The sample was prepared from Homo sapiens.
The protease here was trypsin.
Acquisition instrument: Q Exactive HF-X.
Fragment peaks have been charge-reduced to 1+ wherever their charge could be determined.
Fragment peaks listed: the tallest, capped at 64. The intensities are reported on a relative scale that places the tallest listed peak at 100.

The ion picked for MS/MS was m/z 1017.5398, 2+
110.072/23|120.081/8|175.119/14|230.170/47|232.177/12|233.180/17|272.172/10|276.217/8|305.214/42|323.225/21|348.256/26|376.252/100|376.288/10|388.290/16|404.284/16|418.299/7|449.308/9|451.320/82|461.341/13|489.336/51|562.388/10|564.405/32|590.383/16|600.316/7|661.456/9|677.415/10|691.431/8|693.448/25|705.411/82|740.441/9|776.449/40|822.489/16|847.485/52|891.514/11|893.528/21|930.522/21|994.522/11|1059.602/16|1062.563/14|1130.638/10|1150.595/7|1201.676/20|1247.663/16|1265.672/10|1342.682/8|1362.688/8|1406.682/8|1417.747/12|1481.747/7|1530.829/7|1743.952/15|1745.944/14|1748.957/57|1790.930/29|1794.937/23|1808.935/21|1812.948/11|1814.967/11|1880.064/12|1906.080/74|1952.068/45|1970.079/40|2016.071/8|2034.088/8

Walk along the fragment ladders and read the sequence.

Given a precursor m/z of 1017.5398 and a charge of 2+, the neutral mass equals 2033.065 Da.

y ions in order from the C-terminus, measured from water plus a proton (19.018):
y1 451.320: +432.302 = K(+304.21)
y2 564.405: +113.085 = L/I
y3 693.448: +129.043 = E
y4 822.489: +129.041 = E
y5 893.528: +71.039 = A
Going from the last y ion to the whole peptide (MH+): 1140.54 = a gap, left open

Reading from the N-terminal end, the b series starts at a proton (1.007):
b1 376.252: +375.245 = A with the terminal +304.21
b2 489.336: +113.084 = L/I
b3 590.383: +101.047 = T
b4 705.411: +115.028 = D
b5 776.449: +71.038 = A
b6 847.485: +71.036 = A
b7 994.522: +147.037 = M(+15.99)

Given the precursor mass, the b ion at 994.522 and the y ion at 893.528 break bonds that are 147.03 apart: M(+15.99)

It matches (tmtpro)-AITDAAM(ox)M(ox)AEELK(tmtpro), which is 2033.067 Da by calculation. The ladders do not distinguish L from I.

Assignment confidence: very strong
Fragment assignments: [(305.214, "intact tag"), (348.256, "a1"), (376.252, "b1"), (451.320, "y1"), (461.341, "a2"), (489.336, "b2"), (562.388, "a3"), (564.405, "y2"), (590.383, "b3"), (677.415, "a4"), (693.448, "y3"), (705.411, "b4"), (776.449, "b5"), (822.489, "y4"), (847.485, "b6"), (893.528, "y5"), (930.522, "b7-64"), (994.522, "b7"), (1265.672, "y9-64"), (1406.682, "b11-64"), (1481.747, "y11-64"), (2034.088, "prec")]